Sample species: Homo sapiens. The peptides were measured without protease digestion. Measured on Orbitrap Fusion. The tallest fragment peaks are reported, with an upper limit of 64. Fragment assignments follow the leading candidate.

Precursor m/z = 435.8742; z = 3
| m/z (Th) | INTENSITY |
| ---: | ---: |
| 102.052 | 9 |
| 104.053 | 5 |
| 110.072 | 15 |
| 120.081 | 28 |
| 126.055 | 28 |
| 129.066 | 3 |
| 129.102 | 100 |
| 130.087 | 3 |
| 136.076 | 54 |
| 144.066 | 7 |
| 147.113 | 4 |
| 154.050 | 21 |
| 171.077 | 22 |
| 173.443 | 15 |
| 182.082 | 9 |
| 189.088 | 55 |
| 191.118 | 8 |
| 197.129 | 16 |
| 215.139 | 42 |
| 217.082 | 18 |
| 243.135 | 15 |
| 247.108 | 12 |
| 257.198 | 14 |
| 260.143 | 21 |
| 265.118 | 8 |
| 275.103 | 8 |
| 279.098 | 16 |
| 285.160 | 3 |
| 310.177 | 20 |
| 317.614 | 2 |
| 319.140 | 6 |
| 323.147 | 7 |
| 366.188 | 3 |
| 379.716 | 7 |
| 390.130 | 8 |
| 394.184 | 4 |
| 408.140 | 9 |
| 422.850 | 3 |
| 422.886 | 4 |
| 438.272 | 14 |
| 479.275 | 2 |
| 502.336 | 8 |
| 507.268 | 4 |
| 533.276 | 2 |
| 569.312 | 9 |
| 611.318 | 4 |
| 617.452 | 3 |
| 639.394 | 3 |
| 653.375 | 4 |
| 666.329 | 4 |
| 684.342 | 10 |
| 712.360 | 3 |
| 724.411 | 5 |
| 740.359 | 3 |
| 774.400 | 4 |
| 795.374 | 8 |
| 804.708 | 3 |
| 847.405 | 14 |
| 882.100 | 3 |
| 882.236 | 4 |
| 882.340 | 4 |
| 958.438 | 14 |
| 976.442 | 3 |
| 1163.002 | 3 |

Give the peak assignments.
104.053 (Imm-M), 136.076 (Imm-Y), 182.082 (y1), 189.088 (a2), 217.082 (b2), 285.160 (y4^2), 310.177 (y2), 390.130 (int EYD-H2O), 408.140 (int EYD), 438.272 (y3), 569.312 (y4), 666.329 (y5-H2O), 684.342 (y5), 847.405 (y6), 958.438 (y7-H2O), 976.442 (y7)

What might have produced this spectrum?
SELEYDMKKY (high)

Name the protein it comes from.
Condensin-2 complex subunit D3 (NCAPD3, P42695), residues 1250 to 1259.

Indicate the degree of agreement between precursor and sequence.
The error is +3.8 ppm, given a calculated m/z of 435.8726.

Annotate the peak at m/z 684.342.
m/z 684.342 = y5; the last 5 residues (DMKKY), charge 1+.